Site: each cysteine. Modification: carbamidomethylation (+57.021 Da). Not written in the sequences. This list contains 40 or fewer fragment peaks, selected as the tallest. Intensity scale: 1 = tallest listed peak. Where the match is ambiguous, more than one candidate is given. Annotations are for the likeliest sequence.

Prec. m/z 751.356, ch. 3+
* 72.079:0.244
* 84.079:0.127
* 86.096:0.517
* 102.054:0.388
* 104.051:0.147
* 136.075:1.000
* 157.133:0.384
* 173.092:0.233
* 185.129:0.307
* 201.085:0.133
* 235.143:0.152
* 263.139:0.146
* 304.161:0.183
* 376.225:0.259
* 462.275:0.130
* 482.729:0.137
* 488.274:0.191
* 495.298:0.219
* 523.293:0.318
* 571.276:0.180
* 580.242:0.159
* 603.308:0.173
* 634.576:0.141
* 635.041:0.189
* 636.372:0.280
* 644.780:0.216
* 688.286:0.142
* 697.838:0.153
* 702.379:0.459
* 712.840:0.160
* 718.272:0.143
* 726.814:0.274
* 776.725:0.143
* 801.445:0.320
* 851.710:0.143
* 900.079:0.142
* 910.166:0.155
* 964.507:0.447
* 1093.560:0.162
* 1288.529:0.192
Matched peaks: y2 +ER 304.16 | y4 +AI 488.27 | y5 +D 603.31 | y6 +V 702.38 | y7 +V 801.45 | y8 +Y 964.51 | y9 +E 1093.56 | b2 +AI 185.13 | b6 571.28 | b13 1288.53 | a2 157.13 | AE-CO internal 173.09 | AE internal 201.09 | YV-CO internal 235.14 | YV internal 263.14 | imm V 72.08 | imm L/I 86.10 | imm E 102.05 | imm Y 136.08
Best hit: AIADAESETEAAEYVVDAIER (probable)
Molecular formula: C95H150N24O39 | Calculated mass: 2251.0492 Da | Protein: Uncharacterized protein (HFX_2107, I3R6D8) | Protein's organism: Haloferax mediterranei

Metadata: organism=Haloferax mediterranei ATCC 33500. Proteins were proteolysed with trypsin. Acquired with CID fragmentation.